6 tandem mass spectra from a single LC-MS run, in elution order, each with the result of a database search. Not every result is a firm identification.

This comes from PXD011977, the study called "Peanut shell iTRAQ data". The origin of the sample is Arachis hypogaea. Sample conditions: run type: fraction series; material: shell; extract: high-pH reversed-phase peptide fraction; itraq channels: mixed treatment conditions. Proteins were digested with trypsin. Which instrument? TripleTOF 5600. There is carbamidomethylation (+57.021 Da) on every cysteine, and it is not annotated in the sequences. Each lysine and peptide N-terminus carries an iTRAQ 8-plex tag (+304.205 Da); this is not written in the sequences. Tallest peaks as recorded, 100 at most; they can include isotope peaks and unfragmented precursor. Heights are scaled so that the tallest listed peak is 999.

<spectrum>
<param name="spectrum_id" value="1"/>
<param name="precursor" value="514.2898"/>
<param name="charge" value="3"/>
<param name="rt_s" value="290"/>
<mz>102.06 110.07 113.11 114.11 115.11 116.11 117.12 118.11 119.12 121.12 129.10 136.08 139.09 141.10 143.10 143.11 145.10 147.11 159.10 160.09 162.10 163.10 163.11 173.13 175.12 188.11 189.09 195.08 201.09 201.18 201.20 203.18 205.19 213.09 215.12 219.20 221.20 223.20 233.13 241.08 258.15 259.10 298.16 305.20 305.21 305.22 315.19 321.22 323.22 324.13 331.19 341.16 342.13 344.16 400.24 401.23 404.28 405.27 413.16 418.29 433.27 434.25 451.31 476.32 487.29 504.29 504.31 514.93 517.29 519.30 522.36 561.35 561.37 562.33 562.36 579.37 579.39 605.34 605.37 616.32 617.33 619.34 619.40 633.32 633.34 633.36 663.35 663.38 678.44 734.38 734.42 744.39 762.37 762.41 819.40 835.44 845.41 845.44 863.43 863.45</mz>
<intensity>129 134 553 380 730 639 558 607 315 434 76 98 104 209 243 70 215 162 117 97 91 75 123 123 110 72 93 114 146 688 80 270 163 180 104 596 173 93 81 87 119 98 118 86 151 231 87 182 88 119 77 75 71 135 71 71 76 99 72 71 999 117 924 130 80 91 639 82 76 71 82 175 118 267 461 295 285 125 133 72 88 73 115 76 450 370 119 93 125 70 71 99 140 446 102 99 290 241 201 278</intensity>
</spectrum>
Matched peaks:
451.31 y1 +K
579.37 y2 +Q
678.44 y3 +V
519.30 y6^2 +EET
433.27 b1 +Q
504.31 b2 +A
633.34 b3 +E
762.41 b4 +E
863.45 b5 +T
562.36 y2-NH3
487.29 b2-NH3
616.32 b3-NH3
744.39 b4-H2O
845.44 b5-H2O
476.32 a2
835.44 a5
102.06 immonium E
305.21 whole tag
113.11 tag reporter
114.11 tag reporter
115.11 tag reporter
116.11 tag reporter
117.12 tag reporter
118.11 tag reporter
119.12 tag reporter
121.12 tag reporter
Best candidate: QAEETVQK (95%)
PTMs: only the fixed ones | Chemical formula: C52[13C]14H113N17[15N]2O22

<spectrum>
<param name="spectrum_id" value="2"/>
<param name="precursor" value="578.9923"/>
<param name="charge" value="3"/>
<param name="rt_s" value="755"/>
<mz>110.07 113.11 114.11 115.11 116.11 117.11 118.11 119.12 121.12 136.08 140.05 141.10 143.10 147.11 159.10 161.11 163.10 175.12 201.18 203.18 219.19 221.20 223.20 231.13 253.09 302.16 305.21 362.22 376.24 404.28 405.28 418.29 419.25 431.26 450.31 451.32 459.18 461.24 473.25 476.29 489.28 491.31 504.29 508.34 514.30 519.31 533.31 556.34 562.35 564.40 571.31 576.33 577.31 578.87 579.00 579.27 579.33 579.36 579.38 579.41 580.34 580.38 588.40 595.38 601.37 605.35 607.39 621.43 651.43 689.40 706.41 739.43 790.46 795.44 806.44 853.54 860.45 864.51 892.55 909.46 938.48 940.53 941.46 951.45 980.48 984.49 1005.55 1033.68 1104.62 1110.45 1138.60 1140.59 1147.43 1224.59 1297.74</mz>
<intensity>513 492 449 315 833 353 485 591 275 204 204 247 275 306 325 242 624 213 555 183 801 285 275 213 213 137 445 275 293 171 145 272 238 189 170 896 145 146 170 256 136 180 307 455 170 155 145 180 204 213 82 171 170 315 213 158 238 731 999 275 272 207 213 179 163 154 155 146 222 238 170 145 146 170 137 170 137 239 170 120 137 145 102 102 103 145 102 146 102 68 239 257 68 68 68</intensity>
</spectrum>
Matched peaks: none made
Best candidate: no confident match

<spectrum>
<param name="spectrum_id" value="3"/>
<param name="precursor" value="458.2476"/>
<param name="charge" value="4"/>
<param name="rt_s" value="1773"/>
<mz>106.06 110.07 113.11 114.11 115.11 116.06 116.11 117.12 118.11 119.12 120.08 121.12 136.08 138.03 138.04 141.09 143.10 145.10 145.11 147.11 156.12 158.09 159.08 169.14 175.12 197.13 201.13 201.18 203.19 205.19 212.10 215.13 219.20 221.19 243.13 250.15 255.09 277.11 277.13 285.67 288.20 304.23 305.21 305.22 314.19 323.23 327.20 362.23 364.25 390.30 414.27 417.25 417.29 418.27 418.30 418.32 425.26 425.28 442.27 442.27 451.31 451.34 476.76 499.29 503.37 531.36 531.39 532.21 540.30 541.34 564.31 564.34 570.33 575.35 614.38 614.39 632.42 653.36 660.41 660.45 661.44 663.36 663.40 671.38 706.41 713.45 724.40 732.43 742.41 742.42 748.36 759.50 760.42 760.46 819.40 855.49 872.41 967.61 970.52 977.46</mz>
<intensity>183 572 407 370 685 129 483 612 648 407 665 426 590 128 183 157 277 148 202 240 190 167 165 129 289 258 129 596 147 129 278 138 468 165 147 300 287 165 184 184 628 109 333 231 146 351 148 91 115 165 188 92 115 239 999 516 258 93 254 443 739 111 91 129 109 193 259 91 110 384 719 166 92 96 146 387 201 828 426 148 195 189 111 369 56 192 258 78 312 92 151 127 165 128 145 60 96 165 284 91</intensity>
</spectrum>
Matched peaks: none made
Best candidate: no peptide assigned

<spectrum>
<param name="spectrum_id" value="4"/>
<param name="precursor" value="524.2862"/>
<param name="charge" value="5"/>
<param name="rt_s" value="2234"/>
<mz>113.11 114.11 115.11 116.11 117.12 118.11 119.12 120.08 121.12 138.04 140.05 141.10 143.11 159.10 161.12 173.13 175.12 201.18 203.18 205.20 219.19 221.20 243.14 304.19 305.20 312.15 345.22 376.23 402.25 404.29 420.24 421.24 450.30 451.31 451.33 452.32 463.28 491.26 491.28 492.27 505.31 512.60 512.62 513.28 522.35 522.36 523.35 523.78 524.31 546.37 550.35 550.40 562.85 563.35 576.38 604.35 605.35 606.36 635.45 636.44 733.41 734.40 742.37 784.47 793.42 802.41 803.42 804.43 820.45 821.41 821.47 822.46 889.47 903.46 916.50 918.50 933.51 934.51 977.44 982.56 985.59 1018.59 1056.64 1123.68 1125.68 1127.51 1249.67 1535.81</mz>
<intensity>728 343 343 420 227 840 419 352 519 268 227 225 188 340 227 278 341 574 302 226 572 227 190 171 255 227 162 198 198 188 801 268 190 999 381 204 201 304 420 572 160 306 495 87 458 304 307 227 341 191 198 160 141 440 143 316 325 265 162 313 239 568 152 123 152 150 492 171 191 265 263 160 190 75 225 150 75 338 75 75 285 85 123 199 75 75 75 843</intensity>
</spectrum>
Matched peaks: none made
Best candidate: no reliable match

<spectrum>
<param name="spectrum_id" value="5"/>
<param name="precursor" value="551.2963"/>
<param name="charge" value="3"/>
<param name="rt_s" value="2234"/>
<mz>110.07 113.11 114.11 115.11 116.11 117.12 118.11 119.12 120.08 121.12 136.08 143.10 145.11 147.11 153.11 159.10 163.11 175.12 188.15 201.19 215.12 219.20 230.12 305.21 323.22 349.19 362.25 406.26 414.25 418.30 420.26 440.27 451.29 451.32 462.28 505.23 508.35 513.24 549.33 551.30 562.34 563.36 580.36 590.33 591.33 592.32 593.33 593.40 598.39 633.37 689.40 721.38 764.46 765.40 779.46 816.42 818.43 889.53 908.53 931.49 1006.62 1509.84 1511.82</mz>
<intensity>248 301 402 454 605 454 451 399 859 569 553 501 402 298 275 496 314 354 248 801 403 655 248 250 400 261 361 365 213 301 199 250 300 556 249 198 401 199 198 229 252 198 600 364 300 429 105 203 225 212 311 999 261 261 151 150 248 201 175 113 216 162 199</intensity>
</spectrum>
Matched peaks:
175.12 y1 +R
590.33 y6
689.40 y7 +V
818.43 y8 +E
406.26 b1 +T
721.38 b3 +WE
551.30 precursor^3
113.11 tag reporter
114.11 tag reporter
115.11 tag reporter
116.11 tag reporter
117.12 tag reporter
118.11 tag reporter
119.12 tag reporter
121.12 tag reporter
Best candidate: TWELEVGALSSR (90%)
PTMs: only the fixed ones | Chemical formula: C66[13C]7H118N19[15N]O23

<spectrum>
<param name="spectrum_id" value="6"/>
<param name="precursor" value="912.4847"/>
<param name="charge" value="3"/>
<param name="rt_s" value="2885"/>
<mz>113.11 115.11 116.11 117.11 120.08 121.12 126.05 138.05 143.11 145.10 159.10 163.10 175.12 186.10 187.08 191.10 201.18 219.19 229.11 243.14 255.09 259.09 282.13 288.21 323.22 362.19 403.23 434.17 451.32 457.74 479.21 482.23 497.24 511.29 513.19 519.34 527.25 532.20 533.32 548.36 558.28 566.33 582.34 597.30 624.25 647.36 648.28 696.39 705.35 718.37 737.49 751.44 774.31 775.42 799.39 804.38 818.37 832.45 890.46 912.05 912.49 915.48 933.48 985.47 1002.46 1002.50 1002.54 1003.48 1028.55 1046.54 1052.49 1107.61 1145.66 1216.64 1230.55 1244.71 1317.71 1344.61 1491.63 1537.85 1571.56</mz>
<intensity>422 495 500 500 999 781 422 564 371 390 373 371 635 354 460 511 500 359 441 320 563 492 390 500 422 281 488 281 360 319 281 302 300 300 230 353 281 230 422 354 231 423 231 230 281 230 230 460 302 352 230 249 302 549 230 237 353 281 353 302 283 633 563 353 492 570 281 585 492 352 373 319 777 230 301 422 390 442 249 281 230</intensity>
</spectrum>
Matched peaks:
175.12 y1 +R
288.21 y2 +L
403.23 y3 +D
1002.50 y9
533.32 b2 +DI
647.36 b3 +N
775.42 b4 +Q
832.45 b5 +G
933.48 b6 +T
1145.66 b8 +LV
1244.71 b9 +V
985.47 y9-NH3
915.48 b6-H2O
1028.55 b7-H2O
113.11 tag reporter
115.11 tag reporter
116.11 tag reporter
117.11 tag reporter
Best candidate: DINQGTLVVFNLDPSVSNDDLR (95%)
PTMs: only the fixed ones | Chemical formula: C111[13C]7H191N32[15N]O41